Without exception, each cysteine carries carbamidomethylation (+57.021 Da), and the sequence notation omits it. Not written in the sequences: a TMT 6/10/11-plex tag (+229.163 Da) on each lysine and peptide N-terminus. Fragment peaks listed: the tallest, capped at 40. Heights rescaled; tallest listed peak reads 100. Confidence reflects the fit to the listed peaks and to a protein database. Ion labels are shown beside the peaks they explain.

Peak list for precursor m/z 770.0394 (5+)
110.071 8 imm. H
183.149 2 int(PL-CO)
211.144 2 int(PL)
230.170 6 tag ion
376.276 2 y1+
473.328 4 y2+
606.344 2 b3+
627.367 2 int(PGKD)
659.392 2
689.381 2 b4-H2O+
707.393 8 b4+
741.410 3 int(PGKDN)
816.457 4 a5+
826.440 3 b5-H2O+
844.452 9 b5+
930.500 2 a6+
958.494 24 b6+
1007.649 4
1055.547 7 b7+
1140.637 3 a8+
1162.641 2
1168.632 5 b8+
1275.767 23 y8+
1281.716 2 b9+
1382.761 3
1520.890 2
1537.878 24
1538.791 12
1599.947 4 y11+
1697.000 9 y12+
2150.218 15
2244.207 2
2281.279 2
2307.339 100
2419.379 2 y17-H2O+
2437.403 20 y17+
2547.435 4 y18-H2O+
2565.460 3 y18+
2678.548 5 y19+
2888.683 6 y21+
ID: QTFTHNPLLQPGKDNPPNIPSSSSKPK (firm, 99%)
Modifications: only the fixed ones
Calculated mass: 3845.1611 Da
Backbone bonds with an ion: 13 of 26
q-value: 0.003
Protein: Mitochondrial inner membrane protein OXA1L (OXA1L, Q15070)
Protein positions: 399-425
Measured neutral mass: 3845.161 Da
Order not fixed by the main ion series: Q1-F3, P11-N15, P17-I19, P20-K25

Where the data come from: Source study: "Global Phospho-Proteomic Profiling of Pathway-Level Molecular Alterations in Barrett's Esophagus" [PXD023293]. organism=Homo sapiens. The sample: material: esophageal biopsy; multiplexed: Barrett's esophagus, paired adjacent normal and non-Barrett's control biopsies. Proteolytic enzyme: trypsin. These spectra were measured on Q Exactive HF-X. Fragment m/z values are singly charged equivalents where a charge could be assigned, and as recorded otherwise.